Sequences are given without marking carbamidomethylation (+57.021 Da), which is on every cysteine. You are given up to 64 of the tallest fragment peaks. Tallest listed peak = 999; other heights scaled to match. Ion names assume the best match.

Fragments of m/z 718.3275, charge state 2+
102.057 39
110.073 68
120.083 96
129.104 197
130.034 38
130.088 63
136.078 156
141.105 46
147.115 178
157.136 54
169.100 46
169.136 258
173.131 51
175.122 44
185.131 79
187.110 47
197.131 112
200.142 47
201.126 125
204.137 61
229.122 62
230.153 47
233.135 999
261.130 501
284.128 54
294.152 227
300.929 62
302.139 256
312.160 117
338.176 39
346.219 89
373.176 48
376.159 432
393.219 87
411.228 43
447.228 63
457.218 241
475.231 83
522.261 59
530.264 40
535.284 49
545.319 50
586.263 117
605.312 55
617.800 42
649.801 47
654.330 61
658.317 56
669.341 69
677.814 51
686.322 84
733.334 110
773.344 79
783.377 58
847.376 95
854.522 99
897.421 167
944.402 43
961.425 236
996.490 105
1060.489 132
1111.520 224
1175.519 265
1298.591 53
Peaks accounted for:
233.135  a2+
261.130  b2+
376.159  b3+
1175.519  y9+
457.218  y3+
961.425  y7+
294.152  y2+
1111.520  y9-CH4SO+
129.104  y1-H2O+
147.115  y1+
897.421  y7-CH4SO+
136.078  imm(Y)
1060.489  y8+
201.126  int. LD-CO
312.160  b3-CH4SO+
586.263  y4+
197.131  b2-CH4SO+
733.334  y5+
996.490  y8-CH4SO+
120.083  imm(F)
847.376  y6+
393.219  y3-CH4SO+
686.322  precursor-CH4SO++
475.231  b4+
130.088  y1-NH3+
229.122  int. LD
522.261  y4-CH4SO+
783.377  y6-CH4SO+
230.153  y2-CH4SO+
944.402  y7-NH3+
411.228  b4-CH4SO+
102.057  imm(E)
Assignment: M(ox)LDVNNFEYM(ox)K
Reliability: 99%
Mods: oxidation on M1 and oxidation on M10 | Calculated mass: 1434.6159 Da | Cleavages seen: 9 of 10 | Neutral mass: 1434.640 Da | Order taken from the database: M1-L2

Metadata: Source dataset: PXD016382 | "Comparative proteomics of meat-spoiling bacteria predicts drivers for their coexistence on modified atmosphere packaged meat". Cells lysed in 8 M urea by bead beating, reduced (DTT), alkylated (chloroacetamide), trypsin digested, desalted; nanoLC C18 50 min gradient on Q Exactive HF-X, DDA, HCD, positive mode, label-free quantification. The sample: material: bacterial cells; medium: meat simulation medium; time: exponential growth phase. The proteins were cleaved with trypsin. These are HCD spectra acquired on Q Exactive HF-X.